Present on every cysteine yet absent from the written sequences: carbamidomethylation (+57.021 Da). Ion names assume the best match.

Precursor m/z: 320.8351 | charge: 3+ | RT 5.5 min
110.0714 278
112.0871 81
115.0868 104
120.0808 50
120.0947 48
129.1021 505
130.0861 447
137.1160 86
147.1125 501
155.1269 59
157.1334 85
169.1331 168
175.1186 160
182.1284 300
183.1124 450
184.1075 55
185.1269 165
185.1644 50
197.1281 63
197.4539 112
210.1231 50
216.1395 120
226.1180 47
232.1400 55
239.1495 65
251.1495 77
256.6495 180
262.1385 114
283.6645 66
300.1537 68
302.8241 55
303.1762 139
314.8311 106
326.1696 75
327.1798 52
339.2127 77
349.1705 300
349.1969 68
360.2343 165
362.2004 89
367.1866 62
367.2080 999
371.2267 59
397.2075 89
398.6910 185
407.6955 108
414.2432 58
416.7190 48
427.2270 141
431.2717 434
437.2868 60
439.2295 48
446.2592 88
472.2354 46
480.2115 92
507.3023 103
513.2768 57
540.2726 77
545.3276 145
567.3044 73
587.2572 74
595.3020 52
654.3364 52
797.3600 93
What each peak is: y(1) at 147.1125 | y(2) at 262.1385 | y(3) at 349.1705 | y(4) at 480.2115 | y(6)^2+ at 367.1866 | y(7)^2+ at 416.7190 | b(7)^2+ at 407.6955 | y(1)-H2O at 129.1021 | y(1)-NH3 at 130.0861 | b(2)-H2O at 210.1231 | b(3)-NH3 at 367.2080 | b(3)-NH3^2+ at 184.1075 | b(4)-H2O^2+ at 232.1400 | b(5)-NH3 at 595.3020 | b(7)-NH3 at 797.3600 | b(7)-H2O^2+ at 398.6910 | precursor-H2O^3+ at 314.8311 | internal-RPMS at 472.2354 | immonium R-NH3 at 112.0871
Leading candidate: QVRPMSDK (firm, 99%)
PTMs: none | Formula: C39H69N13O13S | Mass error: -2.5 ppm | Backbone bonds with an ion: 6 of 7 | Source protein: Kinesin-like protein KIF21A (KIF21A, Q7Z4S6) | Protein positions: 836-843 | Protein's organism: Homo sapiens | Observed mass: 959.483 Da | Stretches of unproven order: R3-P4

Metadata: Organism(s): Homo sapiens. Conditions of this sample: strain: HEK293; material: cells; extract: total proteome; method: SILAC labelling; fraction: 01. Proteins were cut into peptides with trypsin. Tandem mass spectra were obtained by HCD.